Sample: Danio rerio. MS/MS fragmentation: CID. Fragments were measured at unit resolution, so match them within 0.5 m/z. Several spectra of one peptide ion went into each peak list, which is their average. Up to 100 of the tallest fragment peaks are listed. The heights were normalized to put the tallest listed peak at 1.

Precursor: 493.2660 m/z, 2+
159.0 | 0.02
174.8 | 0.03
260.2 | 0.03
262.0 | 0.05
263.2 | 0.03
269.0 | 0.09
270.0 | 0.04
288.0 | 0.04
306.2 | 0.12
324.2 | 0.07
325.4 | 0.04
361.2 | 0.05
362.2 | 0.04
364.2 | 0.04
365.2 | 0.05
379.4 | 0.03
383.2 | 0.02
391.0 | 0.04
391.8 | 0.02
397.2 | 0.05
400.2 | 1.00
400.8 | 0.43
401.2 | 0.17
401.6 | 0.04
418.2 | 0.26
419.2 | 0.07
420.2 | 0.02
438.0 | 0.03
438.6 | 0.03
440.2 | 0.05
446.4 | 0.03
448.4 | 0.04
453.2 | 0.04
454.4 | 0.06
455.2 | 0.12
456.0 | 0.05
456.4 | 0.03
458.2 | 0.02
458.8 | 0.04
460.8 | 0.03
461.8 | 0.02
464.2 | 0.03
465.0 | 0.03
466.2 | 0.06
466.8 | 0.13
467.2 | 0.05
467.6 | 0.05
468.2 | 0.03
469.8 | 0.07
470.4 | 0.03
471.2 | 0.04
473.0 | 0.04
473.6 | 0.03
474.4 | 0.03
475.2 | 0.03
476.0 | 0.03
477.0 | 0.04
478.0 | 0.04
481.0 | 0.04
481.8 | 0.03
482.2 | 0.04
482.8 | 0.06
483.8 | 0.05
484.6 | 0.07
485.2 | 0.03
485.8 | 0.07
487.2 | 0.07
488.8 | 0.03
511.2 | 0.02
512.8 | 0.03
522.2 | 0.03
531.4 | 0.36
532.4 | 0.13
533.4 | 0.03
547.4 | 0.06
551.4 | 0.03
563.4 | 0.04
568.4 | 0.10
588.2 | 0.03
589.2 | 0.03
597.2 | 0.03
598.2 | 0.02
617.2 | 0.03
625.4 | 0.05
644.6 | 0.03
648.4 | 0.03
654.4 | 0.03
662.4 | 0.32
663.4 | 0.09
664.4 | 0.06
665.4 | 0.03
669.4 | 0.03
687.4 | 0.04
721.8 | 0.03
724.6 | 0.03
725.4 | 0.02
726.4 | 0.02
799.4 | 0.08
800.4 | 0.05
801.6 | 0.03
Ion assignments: 361.2 -> y3 +VSR; 418.2 -> y4 +G; 531.4 -> y5 +L; 662.4 -> y6 +M; 400.2 -> y7++ +H; 324.2 -> b3 +SVH; 455.2 -> b4 +M; 568.4 -> b5 +L; 625.4 -> b6 +G; 306.2 -> b3-H2O; 419.2 -> y4 isotope; 532.4 -> y5 isotope; 663.4 -> y6 isotope
Rank 1: SVHMLGVSR
Probability correct: 99%
Competing matches: none close
Modifications: none
Elemental formula: C41H72N14O12S
Share of listed intensity explained: 41%
Stretches of unproven order: S1-V2, V7-R9